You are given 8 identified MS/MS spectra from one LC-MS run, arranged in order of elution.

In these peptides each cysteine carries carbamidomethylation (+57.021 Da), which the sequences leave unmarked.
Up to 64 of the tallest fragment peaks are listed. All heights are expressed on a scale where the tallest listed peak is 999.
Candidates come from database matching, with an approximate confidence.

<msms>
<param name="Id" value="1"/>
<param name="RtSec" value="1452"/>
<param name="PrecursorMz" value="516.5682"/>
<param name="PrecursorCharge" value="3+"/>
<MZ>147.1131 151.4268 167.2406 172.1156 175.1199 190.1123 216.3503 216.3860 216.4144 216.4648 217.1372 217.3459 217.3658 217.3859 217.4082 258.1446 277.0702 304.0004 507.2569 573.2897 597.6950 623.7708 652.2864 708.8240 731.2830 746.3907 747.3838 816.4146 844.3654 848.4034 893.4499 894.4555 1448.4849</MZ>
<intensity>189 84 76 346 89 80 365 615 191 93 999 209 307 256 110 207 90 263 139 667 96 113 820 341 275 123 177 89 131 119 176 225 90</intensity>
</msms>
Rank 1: MLGGEEDKDPEAEK 90%
Calculated monoisotopic mass: 1546.6821 Da | From protein: Complexin 2 (cplx2a, Q6DHG4)
Peaks accounted for: {"147.11": "y1", "573.29": "y5", "816.41": "y7", "623.77": "y11(2+)", "652.29": "y12(2+)", "708.82": "y13(2+)", "258.14": "y2-H2O", "217.14": "a2"}

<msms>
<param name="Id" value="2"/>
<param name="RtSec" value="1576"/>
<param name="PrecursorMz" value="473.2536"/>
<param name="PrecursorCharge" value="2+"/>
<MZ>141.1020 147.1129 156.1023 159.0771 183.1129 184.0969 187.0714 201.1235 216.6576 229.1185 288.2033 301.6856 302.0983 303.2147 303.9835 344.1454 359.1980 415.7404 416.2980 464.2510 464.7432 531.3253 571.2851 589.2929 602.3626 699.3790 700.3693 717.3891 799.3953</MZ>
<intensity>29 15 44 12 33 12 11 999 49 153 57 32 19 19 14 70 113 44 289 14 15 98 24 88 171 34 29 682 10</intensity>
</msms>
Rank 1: DIDADIRK 99%
Calculated monoisotopic mass: 944.4927 Da
Peaks accounted for: {"147.11": "y1", "303.21": "y2", "416.30": "y3", "531.33": "y4", "602.36": "y5", "301.69": "y5(2+)", "717.39": "y6", "359.20": "y6(2+)", "415.74": "y7(2+)", "229.12": "b2", "344.15": "b3", "799.40": "b7", "699.38": "y6-H2O", "700.37": "y6-NH3", "201.12": "a2", "464.25": "precursor-H2O(2+)", "464.74": "precursor-NH3(2+)", "159.08": "internal DA-CO", "187.07": "internal DA", "302.10": "internal DAD"}

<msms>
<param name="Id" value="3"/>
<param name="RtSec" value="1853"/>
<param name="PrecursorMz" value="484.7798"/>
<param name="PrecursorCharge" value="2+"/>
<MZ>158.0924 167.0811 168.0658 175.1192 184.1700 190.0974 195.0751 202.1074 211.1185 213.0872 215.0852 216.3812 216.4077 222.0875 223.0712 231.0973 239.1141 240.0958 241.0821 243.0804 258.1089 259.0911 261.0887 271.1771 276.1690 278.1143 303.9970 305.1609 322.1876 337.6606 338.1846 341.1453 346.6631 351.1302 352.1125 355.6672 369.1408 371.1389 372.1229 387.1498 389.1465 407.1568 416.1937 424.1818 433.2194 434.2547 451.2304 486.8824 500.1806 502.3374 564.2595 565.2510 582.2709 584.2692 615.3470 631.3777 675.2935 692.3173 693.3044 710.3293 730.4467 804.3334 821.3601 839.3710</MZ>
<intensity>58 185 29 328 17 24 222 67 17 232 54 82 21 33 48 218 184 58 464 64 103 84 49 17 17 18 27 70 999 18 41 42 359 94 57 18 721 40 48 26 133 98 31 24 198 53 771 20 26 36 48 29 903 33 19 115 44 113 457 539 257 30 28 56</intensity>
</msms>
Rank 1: THVELITR 90%
Calculated monoisotopic mass: 967.5451 Da | From protein: L-isoaspartyl protein carboxyl methyltransferase, like isoform X1 (pcmtl, A0AC58HMF8)
Peaks accounted for: {"175.12": "y1", "276.17": "y2", "502.34": "y4", "631.38": "y5", "730.45": "y6", "434.25": "y7(2+)", "239.11": "b2", "338.18": "b3", "158.09": "y1-NH3", "211.12": "a2"}
Probably mixed in: EEQMEFR/2 at m/z 484.71, with b2 259.09, y2 322.19, b3 387.15, y3 451.23, y4 582.27, y5 710.33, y6 839.37

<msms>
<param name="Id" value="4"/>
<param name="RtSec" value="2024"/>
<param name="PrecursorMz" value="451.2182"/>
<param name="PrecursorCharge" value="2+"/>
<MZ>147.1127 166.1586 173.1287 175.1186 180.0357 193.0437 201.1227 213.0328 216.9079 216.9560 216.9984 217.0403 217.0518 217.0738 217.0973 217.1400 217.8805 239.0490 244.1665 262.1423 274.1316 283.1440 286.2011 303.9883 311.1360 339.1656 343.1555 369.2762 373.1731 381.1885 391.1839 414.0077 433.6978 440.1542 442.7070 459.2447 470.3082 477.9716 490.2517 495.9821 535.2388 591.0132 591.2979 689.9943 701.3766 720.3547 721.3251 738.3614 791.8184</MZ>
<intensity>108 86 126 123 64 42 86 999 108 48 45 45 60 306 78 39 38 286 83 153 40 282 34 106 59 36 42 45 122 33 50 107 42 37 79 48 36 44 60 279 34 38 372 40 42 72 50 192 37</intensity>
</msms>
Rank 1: YFTVEDK 99%
Calculated monoisotopic mass: 900.4229 Da | From protein: Microtubule-associated protein (map4l, A0A8M2BJ02)
Peaks accounted for: {"147.11": "y1", "262.14": "y2", "391.18": "y3", "490.25": "y4", "591.30": "y5", "738.36": "y6", "311.14": "b2", "373.17": "y3-H2O", "720.35": "y6-H2O", "283.14": "a2", "442.71": "precursor-NH3(2+)"}

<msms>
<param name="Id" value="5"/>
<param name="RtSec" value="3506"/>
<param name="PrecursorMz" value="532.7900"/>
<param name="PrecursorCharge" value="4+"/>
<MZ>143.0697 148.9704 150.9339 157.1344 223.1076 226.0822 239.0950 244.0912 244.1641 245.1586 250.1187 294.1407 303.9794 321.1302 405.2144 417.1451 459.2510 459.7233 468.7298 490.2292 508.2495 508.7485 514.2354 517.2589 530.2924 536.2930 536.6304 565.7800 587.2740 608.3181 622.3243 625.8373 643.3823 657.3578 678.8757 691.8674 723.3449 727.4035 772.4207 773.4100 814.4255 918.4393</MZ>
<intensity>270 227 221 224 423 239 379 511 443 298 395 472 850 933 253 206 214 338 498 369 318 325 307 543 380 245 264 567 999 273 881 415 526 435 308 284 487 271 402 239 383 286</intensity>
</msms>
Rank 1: TEHVREPSPPILEGTLQPK 90%
Calculated monoisotopic mass: 2127.1324 Da | From protein: Neural cell adhesion molecule 1b isoform X7 (ncam1b, A0A8M2B3H7)
Peaks accounted for: {"244.16": "y2", "643.38": "y6", "772.42": "y7", "468.73": "b8(2+)", "517.26": "b9(2+)", "565.78": "b10(2+)", "622.32": "b11(2+)", "678.88": "b12(2+)", "918.44": "b8-H2O", "459.72": "b8-H2O(2+)", "508.25": "b9-H2O(2+)", "508.75": "b9-NH3(2+)"}

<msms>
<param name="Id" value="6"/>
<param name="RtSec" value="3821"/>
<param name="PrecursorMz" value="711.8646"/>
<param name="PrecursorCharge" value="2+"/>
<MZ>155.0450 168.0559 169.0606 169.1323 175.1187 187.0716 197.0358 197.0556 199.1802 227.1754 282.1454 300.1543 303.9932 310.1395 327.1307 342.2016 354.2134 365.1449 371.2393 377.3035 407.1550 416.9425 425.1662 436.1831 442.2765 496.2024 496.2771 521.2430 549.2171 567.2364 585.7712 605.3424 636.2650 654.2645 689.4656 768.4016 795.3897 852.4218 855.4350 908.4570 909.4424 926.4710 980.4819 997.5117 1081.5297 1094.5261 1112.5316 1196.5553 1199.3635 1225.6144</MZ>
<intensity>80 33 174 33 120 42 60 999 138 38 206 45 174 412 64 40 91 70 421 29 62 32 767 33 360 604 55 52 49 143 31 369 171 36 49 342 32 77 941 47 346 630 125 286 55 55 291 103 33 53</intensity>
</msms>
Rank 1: LLDTAGGTGDISFR 99%
Calculated monoisotopic mass: 1421.7151 Da | From protein: 2-methoxy-6-polyprenyl-1,4-benzoquinol methylase, mitochondrial (coq5, Q66L51)
Peaks accounted for: {"175.12": "y1", "852.42": "y8", "909.44": "y9", "980.48": "y10", "1081.53": "y11", "1196.56": "y12", "227.18": "b2", "342.20": "b3", "496.28": "b5-H2O", "199.18": "a2"}

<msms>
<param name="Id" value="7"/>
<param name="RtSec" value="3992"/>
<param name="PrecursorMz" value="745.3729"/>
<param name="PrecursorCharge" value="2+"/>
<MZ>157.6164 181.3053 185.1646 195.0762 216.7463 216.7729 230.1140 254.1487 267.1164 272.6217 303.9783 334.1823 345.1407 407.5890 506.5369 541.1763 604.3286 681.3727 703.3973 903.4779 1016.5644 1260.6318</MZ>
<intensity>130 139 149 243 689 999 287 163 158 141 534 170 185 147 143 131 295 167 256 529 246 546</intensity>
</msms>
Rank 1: TQDELEAVTNEIK 99%
Calculated monoisotopic mass: 1488.7308 Da | From protein: Syntaxin-3 (stx3a, B8A651)
Peaks accounted for: {"604.33": "y5", "703.40": "y6", "903.48": "y8", "1016.56": "y9", "1260.63": "y11", "230.11": "b2", "345.14": "b3"}

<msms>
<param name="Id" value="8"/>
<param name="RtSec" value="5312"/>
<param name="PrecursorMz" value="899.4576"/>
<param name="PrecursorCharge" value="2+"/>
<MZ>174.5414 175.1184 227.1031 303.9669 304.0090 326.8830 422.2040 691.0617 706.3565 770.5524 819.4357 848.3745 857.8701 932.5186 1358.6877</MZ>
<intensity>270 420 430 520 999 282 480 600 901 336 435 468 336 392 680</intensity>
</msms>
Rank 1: EPVNPEEALLGM[Oxidation]DLVR 90%
Calculated monoisotopic mass: 1796.8979 Da | From protein: Secernin-2 (scrn2, Q5TYS5)
Peaks accounted for: {"175.12": "y1", "706.36": "y6", "819.44": "y7", "932.52": "y8", "1358.69": "y12", "227.10": "b2", "422.20": "b4-H2O", "848.37": "b8-H2O"}

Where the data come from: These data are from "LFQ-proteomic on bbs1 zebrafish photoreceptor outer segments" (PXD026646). Taxonomy: Danio rerio. Conditions of this sample: material: photoreceptor outer segments (retina); genotype: wild type sibling; time: adult, 5 months; extract: sucrose gradient enriched outer segments. Enzyme: trypsin. Fragment spectra were generated by HCD and measured on Q Exactive HF.